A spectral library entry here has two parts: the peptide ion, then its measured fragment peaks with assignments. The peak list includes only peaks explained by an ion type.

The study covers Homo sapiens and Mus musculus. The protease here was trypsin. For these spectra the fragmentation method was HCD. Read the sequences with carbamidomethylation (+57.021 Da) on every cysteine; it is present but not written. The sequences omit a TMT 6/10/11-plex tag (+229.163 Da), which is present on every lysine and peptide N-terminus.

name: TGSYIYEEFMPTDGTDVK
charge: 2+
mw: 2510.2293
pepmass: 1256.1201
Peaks
120.081 50 <imm. F>
230.170 705 <whole tag>
331.222 103 <b_1>
376.275 589 <y_1>
388.241 160 <b_2>
422.155 60 <int(YEE)>
447.278 150 <a_3>
457.254 68 <b_3-H2O>
475.271 404 <b_3>
475.344 999 <y_2>
569.222 61 <int(YEEF)>
587.228 125 <int(PTDGTD)>
590.373 114 <y_3>
610.338 393 <a_4>
620.320 122 <b_4-H2O>
638.333 945 <b_4>
723.422 217 <a_5>
748.438 761 <y_5>
751.417 549 <b_5>
863.462 135 <y_6>
914.480 344 <b_6>
1015.531 110 <a_7>
1043.528 509 <b_7>
1061.565 633 <y_8>
1172.561 620 <b_8>
1192.600 145 <y_9>
1319.630 480 <b_9>
1339.653 90 <y_10>
1450.669 225 <b_10>
Est. probability: 0.99

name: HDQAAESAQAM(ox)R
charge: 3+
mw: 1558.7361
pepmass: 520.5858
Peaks
110.070 28 <imm. H>
158.092 27 <y_1-NH3>
175.118 151 <y_1>
184.118 35 <b_1++>
230.169 129 <whole tag>
241.630 122 <b_2++>
258.156 38 <y_2-CH4SO>
305.660 999 <b_3++>
329.192 95 <y_3-CH4SO>
341.178 625 <b_4++>
367.227 93 <b_1>
376.696 95 <b_5++>
393.187 71 <y_3>
441.219 63 <b_6++>
457.249 184 <y_4-CH4SO>
482.254 419 <b_2>
528.287 179 <y_5-CH4SO>
592.292 101 <y_5>
610.313 270 <b_3>
615.318 373 <y_6-CH4SO>
679.315 140 <y_6>
681.349 154 <b_4>
744.360 239 <y_7-CH4SO>
752.391 107 <b_5>
808.360 67 <y_7>
815.397 166 <y_8-CH4SO>
879.390 50 <y_8>
Est. probability: 0.99

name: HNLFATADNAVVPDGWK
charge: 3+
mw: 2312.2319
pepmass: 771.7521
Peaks
110.070 86 <imm. H>
120.080 88 <imm. F>
213.086 100 <int(PD)>
230.078 65 <int(DN)>
230.169 577 <whole tag>
270.108 61 <int(PDG)>
297.680 186 <b_3++>
301.113 111 <int(ADN)>
367.228 83 <b_1>
371.214 155 <b_4++>
372.150 69 <int(ADNA)>
376.274 536 <y_1>
402.161 44 <int(TADN)>
406.733 245 <b_5++>
416.230 156 <y_5++>
448.252 401 <b_6-H2O++>
457.258 142 <b_6++>
481.270 126 <b_2>
483.773 104 <b_7-H2O++>
550.289 428 <b_8++>
562.352 104 <y_2>
566.358 62 <a_3>
594.356 286 <b_3>
598.307 73 <b_9-H2O++>
598.799 88 <b_9-NH3++>
607.311 255 <b_9++>
619.375 598 <y_3>
633.828 51 <b_10-H2O++>
642.829 540 <b_10++>
734.400 209 <y_4>
741.422 312 <b_4>
812.459 329 <b_5>
831.455 999 <y_5>
913.500 121 <b_6>
930.521 173 <y_6>
1029.596 47 <y_7>
1099.569 125 <b_8>
1213.609 80 <b_9>
1284.644 94 <b_10>
1383.707 52 <b_11>
1384.717 71 <b_11 M+1>
Est. probability: 0.99

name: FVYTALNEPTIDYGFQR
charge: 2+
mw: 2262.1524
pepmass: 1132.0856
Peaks
120.081 78 <imm. F>
136.076 47 <imm. Y>
158.092 37 <y_1-NH3>
175.119 235 <y_1>
181.097 36 <int(PT-H2O)>
199.107 52 <int(PT)>
230.170 999 <whole tag>
244.092 35 <int(NE)>
276.134 38 <int(FQ)>
286.151 97 <y_2-NH3>
303.177 44 <y_2>
336.119 38 <int(DYG)>
349.243 352 <a_1>
377.238 872 <b_1>
427.218 122 <int(PTID)>
433.219 33 <y_3-NH3>
448.312 188 <a_2>
476.306 511 <b_2>
490.241 31 <y_4-NH3>
507.267 76 <y_4>
611.374 81 <a_3>
639.369 247 <b_3>
653.306 62 <y_5-NH3>
670.329 742 <y_5>
712.417 42 <a_4>
722.403 54 <b_4-H2O>
740.417 220 <b_4>
768.332 30 <y_6-NH3>
783.460 34 <a_5>
784.464 34 <a_5 M+1>
785.352 42 <y_6>
793.442 60 <b_5-H2O>
811.451 185 <b_5>
924.533 74 <b_6>
1038.572 58 <b_7>
1096.536 135 <y_9>
1167.614 43 <b_8>
Est. probability: 0.99

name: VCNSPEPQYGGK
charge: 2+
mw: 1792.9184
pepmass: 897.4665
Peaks
226.117 68 <int(PQ)>
227.102 64 <int(PE)>
230.169 999 <whole tag>
275.078 62 <int(CN)>
301.244 303 <a_1>
329.238 268 <b_1>
376.276 207 <y_1>
433.297 80 <y_2>
489.267 185 <b_2>
490.319 227 <y_3>
575.313 84 <a_3>
603.309 161 <b_3>
653.380 187 <y_4>
662.346 148 <a_4>
690.345 332 <b_4>
878.490 409 <y_6>
879.493 432 <y_6 M+1>
916.444 147 <b_6>
917.440 172 <b_6 M+1>
1104.577 129 <y_8>
1141.551 94 <b_8>
Est. probability: 0.99